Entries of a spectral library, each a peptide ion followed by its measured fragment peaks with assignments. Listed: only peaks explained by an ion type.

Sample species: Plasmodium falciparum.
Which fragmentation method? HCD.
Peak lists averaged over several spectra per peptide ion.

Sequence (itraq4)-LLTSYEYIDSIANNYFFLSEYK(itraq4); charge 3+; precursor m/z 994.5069
136.076	98	imm Y
145.108	18	whole tag
173.129	9	int SI-CO
183.113	9	int SI-H2O
201.124	19	int SI
215.139	17	int LT
229.094	10	int NN
229.118	20	int ID
258.194	10	b1+
272.161	22	int SIA
291.216	69	y1+
298.140	18	int IDS-H2O
316.150	9	int IDS
371.279	10	b2+
454.280	52	y2+
454.316	9	b3-H2O+
472.326	12	b3+
541.348	12	b4-H2O+
559.359	14	b4+
583.321	15	y3+
670.355	59	y4+
704.412	17	b5-H2O+
722.422	14	b5+
783.439	32	y5+
851.465	100	b6+
930.508	41	y6+
1077.578	36	y7+
1127.612	16	b8+
1240.638	13	y8+
1242.644	16	b9+
1311.660	19	b10-H2O+
Confidence in the match: very high, 99%

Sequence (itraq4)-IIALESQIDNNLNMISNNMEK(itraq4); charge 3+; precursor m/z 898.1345
145.105	35	whole tag
183.109	7	int IS-H2O
184.068	7	int SN-H2O
198.083	5	int SQ-H2O
200.135	7	int NL-CO
201.119	8	int IS
202.078	10	int SN
216.093	14	int SQ
228.130	16	int NL
229.088	11	int NN
229.113	6	int ID
230.072	14	int DN
230.193	9	a1+
246.085	7	int NM
258.188	24	b1+
291.209	100	y1+
316.120	5	int SNN
342.171	6	int NNL
343.154	6	int IDN
344.113	7	int DNN
371.270	23	b2+
402.240	10	y2-H2O+
420.250	25	y2+
442.307	72	b3+
551.289	15	y3+
555.390	37	b4+
665.331	12	y4+
684.432	40	b5+
753.453	10	b6-H2O+
771.464	11	b6+
779.373	12	y5+
849.378	8	y6-NH3+
866.405	40	y6+
881.510	12	b7-H2O+
979.488	13	y7+
1224.567	5	y9+
Confidence in the match: very high, 99%

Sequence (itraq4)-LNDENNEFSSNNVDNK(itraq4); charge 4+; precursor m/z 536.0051
102.055	24	imm E
145.109	29	whole tag
258.194	12	b1+
291.216	80	y1+
372.238	14	b2+
388.233	18	y2-NH3+
405.260	99	y2+
487.266	58	b3+
502.276	10	y3-H2O+
503.262	10	y3-NH3+
520.287	100	y3+
616.309	27	b4+
619.357	11	y4+
730.353	26	b5+
844.396	19	b6+
973.440	23	b7+
Confidence in the match: very high, 99%

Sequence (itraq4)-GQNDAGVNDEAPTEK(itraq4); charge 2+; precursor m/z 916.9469
145.108	9	whole tag
174.135	5	a1+
202.129	11	b1+
230.076	5	int ND
291.214	41	y1+
302.195	4	a2+
330.189	16	b2+
402.248	6	y2-H2O+
420.256	22	y2+
444.230	20	b3+
521.310	8	y3+
542.226	8	b4-NH3+
559.257	78	b4+
600.345	7	y4-H2O+
613.265	4	b5-NH3+
618.356	100	y4+
630.292	20	b5+
670.286	5	b6-NH3+
687.314	32	b6+
689.390	24	y5+
758.393	10	a7+
786.385	23	b7+
800.423	11	y6-H2O+
818.435	15	y6+
900.427	8	b8+
907.948	5	precursor-H2O++
908.433	13	precursor-NH3++
933.457	6	y7+
998.424	4	b9-NH3+
1015.453	15	b9+
1030.479	3	y8-NH3+
1047.509	11	y8+
1127.477	5	b10-NH3+
1144.502	12	b10+
1145.488	3	b10+ M+1
1203.586	10	y10+
1215.527	12	b11+
1274.633	10	y11+
Confidence in the match: very high, 99%

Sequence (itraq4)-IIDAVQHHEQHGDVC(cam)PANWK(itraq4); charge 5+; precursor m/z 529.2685
101.071	8	imm Q
102.055	9	imm E
110.072	39	imm H
133.044	26	imm C(cam)
141.103	7	int PA-CO
145.108	25	whole tag
159.092	19	imm W
169.098	5	int PA
228.136	5	int VQ
230.198	6	a1+
230.639	9	y2-NH3++
258.195	10	b1+
283.141	5	int PAN
291.216	88	y1+
310.116	6	int HGD
461.270	6	b7++
477.297	29	y2+
486.307	21	b3+
503.931	8	b12+++
542.273	100	b13+++
557.344	22	b4+
574.314	23	y3-NH3+
575.294	18	b14+++
591.340	30	y3+
594.320	7	b9++
628.639	7	b15+++
645.350	6	y4-NH3+
656.416	11	b5+
658.352	10	b10++
726.881	5	b11++
742.408	5	y5-NH3+
784.472	9	b6+
812.906	19	b13++
862.442	5	b14++
Confidence in the match: very high, 99%